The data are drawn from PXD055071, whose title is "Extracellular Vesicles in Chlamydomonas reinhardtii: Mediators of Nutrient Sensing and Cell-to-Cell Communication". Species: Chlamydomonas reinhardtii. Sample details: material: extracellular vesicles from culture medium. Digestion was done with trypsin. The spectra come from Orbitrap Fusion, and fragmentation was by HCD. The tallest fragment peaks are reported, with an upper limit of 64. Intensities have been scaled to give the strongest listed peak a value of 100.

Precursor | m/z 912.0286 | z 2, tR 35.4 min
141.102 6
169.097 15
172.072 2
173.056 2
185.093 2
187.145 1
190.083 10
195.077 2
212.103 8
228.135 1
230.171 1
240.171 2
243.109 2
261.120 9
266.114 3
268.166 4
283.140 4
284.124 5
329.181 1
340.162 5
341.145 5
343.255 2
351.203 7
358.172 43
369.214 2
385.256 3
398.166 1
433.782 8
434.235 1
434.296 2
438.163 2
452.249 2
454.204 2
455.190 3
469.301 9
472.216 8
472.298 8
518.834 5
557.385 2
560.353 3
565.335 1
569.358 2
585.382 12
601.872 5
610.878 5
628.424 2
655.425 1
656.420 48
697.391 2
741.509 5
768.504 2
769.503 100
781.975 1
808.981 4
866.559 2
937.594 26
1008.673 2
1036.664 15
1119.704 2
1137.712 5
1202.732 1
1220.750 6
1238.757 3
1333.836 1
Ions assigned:
mz,ion
141.10,internal-PA-CO
169.10,internal-PA
172.07,y(2)-H2O
173.06,y(2)-NH3
190.08,y(2)
212.10,internal-NP
228.14,internal-IN
230.17,tag ion
243.11,y(3)-H2O
261.12,y(3)
268.17,internal-PAV
283.14,internal-NPA
329.18,internal-TIN
340.16,y(4)-H2O
341.15,y(4)-NH3
343.26,b(1)
358.17,y(4)
369.21,internal-PAVT
455.19,y(5)-NH3
472.22,y(5)
472.30,b(2)
557.39,a(3)
585.38,b(3)
628.42,a(4)
656.42,b(4)
741.51,a(5)
769.50,b(5)
866.56,b(6)
937.59,b(7)
1008.67,a(8)
1036.66,b(8)
1119.70,b(9)-H2O
1137.71,b(9)
1220.75,b(10)-H2O
1238.76,b(10)
1333.84,b(11)-H2O
Top hit: (tmt)-LELALPAVTTINPANG [0.99]
Modifications: a TMT 6/10/11-plex tag on the N-terminus | Error: +1.3 ppm | Share of listed intensity explained: 81% | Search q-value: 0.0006 | Precursor neutral mass: 1822.043 Da | Specificity: one end was not made by the enzyme